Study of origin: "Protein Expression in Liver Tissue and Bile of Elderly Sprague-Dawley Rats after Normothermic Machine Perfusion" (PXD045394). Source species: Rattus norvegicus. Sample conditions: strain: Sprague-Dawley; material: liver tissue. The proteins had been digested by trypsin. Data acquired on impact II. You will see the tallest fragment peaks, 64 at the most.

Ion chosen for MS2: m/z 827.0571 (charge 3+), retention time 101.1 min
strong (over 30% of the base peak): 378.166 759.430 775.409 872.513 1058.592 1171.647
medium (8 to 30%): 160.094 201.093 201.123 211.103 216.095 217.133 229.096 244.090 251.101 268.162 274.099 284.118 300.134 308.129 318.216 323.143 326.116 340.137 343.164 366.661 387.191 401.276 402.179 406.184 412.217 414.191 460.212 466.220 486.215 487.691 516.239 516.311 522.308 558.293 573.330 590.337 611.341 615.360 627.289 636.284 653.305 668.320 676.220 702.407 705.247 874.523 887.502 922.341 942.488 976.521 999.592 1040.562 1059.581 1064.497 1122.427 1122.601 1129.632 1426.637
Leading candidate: WDNNYGDGISPMAWIGSVDILR
Reliability: 90%
Monoisotopic mass: 2478.1638 Da; Precursor error: -5.8 ppm; Explained intensity: 27%; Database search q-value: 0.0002; Stretches of unproven order: W1-G8, I9-S10, P11-M12, S17-V18, D19-R22
Assigned peaks:
y7 759.430
y8 872.513
y9 1058.592
y6 702.407
int. PMA 300.134
y10 1129.632
b8 922.341
b10 1122.427
y4 516.311
int. PMAW 486.215
b5-NH3 676.220